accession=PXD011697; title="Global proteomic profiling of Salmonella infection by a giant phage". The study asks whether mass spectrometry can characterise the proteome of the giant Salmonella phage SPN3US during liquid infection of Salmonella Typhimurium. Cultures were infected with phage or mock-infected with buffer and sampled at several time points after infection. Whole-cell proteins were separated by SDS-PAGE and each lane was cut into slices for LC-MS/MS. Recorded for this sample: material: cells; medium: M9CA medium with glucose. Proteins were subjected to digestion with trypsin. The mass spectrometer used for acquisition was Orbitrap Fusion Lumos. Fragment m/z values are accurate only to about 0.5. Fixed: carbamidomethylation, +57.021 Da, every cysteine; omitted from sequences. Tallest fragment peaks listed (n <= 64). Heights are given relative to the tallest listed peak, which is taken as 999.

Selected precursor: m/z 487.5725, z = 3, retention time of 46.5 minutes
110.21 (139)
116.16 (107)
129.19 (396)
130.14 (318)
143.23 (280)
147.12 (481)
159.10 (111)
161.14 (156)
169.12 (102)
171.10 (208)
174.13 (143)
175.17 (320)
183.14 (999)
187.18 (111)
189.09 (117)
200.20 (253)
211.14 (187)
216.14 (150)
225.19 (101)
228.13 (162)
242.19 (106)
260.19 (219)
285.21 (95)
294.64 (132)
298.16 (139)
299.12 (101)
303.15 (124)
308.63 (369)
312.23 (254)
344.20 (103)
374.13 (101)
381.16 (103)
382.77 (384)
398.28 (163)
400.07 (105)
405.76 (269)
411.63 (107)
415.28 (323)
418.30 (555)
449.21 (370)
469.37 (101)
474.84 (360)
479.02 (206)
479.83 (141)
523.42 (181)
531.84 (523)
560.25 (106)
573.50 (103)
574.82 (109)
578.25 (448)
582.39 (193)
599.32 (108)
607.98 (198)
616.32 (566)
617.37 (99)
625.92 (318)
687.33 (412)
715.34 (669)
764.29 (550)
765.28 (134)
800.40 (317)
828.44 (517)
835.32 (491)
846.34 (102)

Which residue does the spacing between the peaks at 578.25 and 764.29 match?
Here the gap is 186.04, a match for tryptophan (W) with its residue mass of 186.08.

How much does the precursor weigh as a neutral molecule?
In daltons, 1459.696, from (m/z − 1.00728) × 3.

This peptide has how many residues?
It has 12 residues.

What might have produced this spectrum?
[Gln->pyro-Glu]-QVSTNLAWEHHR
Confidence: 0.99

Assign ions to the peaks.
110.21 = imm H, 159.10 = imm W, 175.17 = y1, 183.14 = a2, 211.14 = b2, 225.19 = y3^2, 298.16 = b3, 312.23 = y2, 381.16 = b4-18, 382.77 = y5^2 or y9-18^3, 418.30 = y6^2, 449.21 = y3, 474.84 = y7^2, 531.84 = y8^2, 560.25 = y4-18, 578.25 = y4, 582.39 = y9^2, 625.92 = y10^2, 764.29 = y5, 765.28 = y5 iso1, 835.32 = y6

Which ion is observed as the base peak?
The ion a2 gives the peak at m/z 183.14; it corresponds to the first 2 residues (QV), charge 1+, minus CO.

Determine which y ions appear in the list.
y1, y2, y3, y4, y5, y6, y7, y8, y9 and y10.

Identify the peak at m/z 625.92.
The peak at m/z 625.92 is the ion y10^2, which here means the last 10 residues (STNLAWEHHR), charge 2+.

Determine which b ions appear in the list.
b2 and b3.